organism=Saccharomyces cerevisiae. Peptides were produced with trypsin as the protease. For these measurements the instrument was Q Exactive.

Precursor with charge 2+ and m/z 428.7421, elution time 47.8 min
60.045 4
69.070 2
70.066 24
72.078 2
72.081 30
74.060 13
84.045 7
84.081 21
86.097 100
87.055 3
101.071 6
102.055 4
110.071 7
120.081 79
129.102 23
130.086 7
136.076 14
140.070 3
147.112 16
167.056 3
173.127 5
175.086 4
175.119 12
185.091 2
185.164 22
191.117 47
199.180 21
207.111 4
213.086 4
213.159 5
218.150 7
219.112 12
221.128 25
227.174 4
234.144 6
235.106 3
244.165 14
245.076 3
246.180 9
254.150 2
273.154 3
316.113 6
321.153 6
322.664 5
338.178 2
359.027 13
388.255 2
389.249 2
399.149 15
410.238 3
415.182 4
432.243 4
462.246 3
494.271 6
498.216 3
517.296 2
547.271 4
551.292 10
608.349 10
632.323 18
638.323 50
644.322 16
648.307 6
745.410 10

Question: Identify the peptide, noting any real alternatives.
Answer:
#1 VLPDADVK	95%

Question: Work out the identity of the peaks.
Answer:
70.07	imm. P
72.08	imm. V
84.08	imm. K-NH3
86.10	imm. L/I
129.10	y1-H2O
130.09	y1-NH3
147.11	y1
185.16	a2
213.16	b2
246.18	y2
322.66	y6(2+)
399.15	internal PDAD
432.24	y4
498.22	internal PDADV
547.27	y5
644.32	y6

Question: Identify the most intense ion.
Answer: m/z 86.097, ion imm. L/I, the immonium ion of leucine or isoleucine.

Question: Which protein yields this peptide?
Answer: Nucleoporin NUP192 (NUP192, P47054), residues 246 to 253.

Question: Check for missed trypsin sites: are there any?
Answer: Count: 0.

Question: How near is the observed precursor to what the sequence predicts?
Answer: Computed m/z 428.7424, giving -0.6 ppm error.